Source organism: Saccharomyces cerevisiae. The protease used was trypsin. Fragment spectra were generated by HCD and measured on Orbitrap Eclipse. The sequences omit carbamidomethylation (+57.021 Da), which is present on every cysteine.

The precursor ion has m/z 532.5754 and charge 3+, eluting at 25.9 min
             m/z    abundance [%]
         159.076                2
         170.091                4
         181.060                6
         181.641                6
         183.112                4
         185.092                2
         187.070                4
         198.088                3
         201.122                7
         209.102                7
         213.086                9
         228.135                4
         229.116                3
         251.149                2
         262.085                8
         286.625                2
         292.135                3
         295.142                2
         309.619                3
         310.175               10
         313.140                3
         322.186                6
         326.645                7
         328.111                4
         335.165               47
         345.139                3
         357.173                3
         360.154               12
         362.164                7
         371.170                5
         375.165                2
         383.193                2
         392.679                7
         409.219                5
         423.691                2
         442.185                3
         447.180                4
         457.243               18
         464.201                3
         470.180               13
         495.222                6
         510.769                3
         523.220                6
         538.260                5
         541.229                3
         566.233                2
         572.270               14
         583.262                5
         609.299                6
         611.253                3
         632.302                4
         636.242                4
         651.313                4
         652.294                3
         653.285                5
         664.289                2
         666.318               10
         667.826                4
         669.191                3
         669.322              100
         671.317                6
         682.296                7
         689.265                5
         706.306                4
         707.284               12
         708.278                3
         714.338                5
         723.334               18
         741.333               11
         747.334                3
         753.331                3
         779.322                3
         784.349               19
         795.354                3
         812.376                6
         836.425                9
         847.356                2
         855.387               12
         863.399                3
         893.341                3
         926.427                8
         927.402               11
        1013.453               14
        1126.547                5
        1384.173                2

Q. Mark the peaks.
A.
159.08	internal SA
183.11	internal LS-18
185.09	internal DP-28
187.07	internal AD
198.09	b2-64
201.12	internal LS
209.10	internal AH
213.09	internal DP
251.15	internal HL
262.09	b2
292.14	b5^2
310.18	y2
322.19	internal AHL
326.65	b6-18^2
328.11	internal DPD
335.17	y5^2
345.14	internal SAAD
360.15	internal PDF
362.16	b7-18^2
371.17	b7^2
392.68	y6^2
409.22	internal AHLS
442.19	a4
457.24	y3
464.20	b9^2
470.18	b4
523.22	internal PDFY
566.23	b5-17
572.27	y4
583.26	b5
632.30	y11^2
651.31	y5-18
667.83	y12^2
669.32	y5
741.33	b7
784.35	y6
812.38	b8
855.39	y7
863.40	b9-64
926.43	y8
927.40	b9
1013.45	y9
1126.55	y10

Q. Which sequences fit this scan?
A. NM(ox)AHLSAADPDFYK, very high

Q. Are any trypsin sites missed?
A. None.

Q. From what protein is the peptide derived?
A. Pleiotropic ABC efflux transporter of multiple drugs (PDR5, P33302), residues 110 to 123.

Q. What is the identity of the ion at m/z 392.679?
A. That's y6^2 at m/z 392.679, in other words the last 6 residues (DPDFYK), charge 2+.

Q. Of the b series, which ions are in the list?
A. b2, b4, b5, b7, b8 and b9.